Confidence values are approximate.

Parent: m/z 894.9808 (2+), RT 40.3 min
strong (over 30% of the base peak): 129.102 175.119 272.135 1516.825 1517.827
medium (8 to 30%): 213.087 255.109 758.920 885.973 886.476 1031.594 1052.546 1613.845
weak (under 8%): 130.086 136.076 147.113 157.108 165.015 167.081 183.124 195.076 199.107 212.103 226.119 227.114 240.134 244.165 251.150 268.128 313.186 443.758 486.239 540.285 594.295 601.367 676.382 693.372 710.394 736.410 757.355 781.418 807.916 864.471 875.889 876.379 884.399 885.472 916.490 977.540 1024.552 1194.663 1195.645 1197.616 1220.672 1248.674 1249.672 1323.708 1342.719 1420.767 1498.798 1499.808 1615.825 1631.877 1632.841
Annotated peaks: [(175.119, "y1 +R"), (540.285, "y4 +HLD"), (736.410, "y6 +PV"), (1031.594, "y9 +PVV"), (1194.663, "y10 +Y"), (710.394, "y12²⁺ +PQ"), (1516.825, "y13 +P"), (758.920, "y13²⁺"), (1631.877, "y14 +D"), (272.135, "b2 +RD"), (594.295, "b5 +PPQ"), (757.355, "b6 +Y"), (1052.546, "b9 +PVV"), (1248.674, "b11 +PV"), (693.372, "b12²⁺ +H"), (1498.798, "b13 +L"), (1613.845, "b14 +D"), (157.108, "y1-H2O"), (1499.808, "y13-NH3"), (807.916, "y14-NH3²⁺"), (255.109, "b2-NH3"), (1024.552, "a9"), (1220.672, "a11"), (885.472, "parent-H2O²⁺"), (885.973, "parent-NH3²⁺"), (213.087, "int DP"), (226.119, "int PQ"), (251.150, "int HL"), (136.076, "Imm-Y"), (886.476, "parent-NH3²⁺ 13C"), (1249.672, "b11 13C"), (1517.827, "y13 13C")]
Suggested sequence: RDPPQYPVVPVHLDR with an M+1 precursor 90%
PTMs: none
Share of listed intensity explained: 79%
Cleavages seen: 10 of 14
Protein match: Non-secretory ribonuclease (RNASE2, P10153)
Protein positions: 145-159
Measured neutral mass: 1787.947 Da (M+1 peak)

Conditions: Source organism: Homo sapiens. Experimental condition: clinical group: rheumatoid arthritis; material: CD14+ monocytes; method: LC-MS/MS Q Exactive. The proteins were cleaved with trypsin. The experiment used HCD for fragmentation.